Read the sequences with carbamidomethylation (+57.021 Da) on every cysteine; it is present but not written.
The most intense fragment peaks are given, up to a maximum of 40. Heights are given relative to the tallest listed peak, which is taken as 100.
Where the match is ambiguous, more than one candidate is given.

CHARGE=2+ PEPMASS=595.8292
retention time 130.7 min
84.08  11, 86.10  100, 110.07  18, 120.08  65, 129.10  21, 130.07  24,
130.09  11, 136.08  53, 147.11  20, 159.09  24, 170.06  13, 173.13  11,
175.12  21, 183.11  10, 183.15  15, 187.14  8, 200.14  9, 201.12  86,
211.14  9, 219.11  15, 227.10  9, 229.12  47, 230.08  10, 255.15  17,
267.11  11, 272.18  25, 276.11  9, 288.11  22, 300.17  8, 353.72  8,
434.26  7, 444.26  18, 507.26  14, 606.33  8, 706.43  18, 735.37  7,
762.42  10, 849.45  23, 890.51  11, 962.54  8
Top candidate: DLLSGVVTQMK
Chance of being right: 0.99
Elemental formula: C51H91N13O17S
Calculated mass: 1189.6377 Da
Mass error: +5.2 ppm
Share of listed intensity explained: 43%
Bond coverage: 6 of 10
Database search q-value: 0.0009
Species: Caenorhabditis elegans
Order taken from the database: D1-L2, G5-V6, T8-M10
Fragment assignments: imm. K-NH3 (84.08) | imm. L/I (86.10) | y(1)-H2O (129.10) | y(1)-NH3 (130.09) | y(1) (147.11) | a(2) (201.12) | b(2) (229.12) | y(4) (507.26) | y(5) (606.33) | y(7) (762.42) | y(8) (849.45) | y(9) (962.54)

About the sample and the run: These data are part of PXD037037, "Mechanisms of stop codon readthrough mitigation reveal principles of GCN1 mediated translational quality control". The study's record names Caenorhabditis elegans and Homo sapiens. The enzyme used for digestion was trypsin. Fragmentation by HCD; spectra measured on Q Exactive HF.